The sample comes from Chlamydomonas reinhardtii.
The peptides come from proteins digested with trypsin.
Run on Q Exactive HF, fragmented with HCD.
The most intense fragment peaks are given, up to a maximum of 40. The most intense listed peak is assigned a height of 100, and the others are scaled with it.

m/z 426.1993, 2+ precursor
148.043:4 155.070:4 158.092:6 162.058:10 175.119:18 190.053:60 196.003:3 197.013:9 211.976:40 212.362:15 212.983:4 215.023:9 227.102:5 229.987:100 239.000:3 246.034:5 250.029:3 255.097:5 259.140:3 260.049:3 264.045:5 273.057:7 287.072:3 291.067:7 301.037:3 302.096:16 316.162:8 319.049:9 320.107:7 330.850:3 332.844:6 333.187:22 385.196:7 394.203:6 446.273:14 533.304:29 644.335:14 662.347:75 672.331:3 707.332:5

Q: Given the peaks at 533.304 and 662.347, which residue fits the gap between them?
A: Observed 129.043, residue mass 129.043, matched to glutamate (E).

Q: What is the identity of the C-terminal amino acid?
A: That is arginine (R).

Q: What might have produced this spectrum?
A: (ac)-M(ox)ESIGTR (99%)

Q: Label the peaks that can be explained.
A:
158.092,y1-NH3
162.058,a1
175.119,y1
190.053,b1
255.097,b2-CH4SO
259.140,y2-NH3
316.162,y3-NH3
333.187,y3
394.203,parent-CH4SO^2+
446.273,y4
533.304,y5
644.335,y6-H2O
662.347,y6

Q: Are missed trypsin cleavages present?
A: Missed cleavages: none.

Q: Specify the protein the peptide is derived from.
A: PH domain-containing protein (CHLRE_09g387550v5, A0A2K3DDQ7), residues 1 to 7.

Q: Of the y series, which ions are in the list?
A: y1, y3, y4, y5 and y6.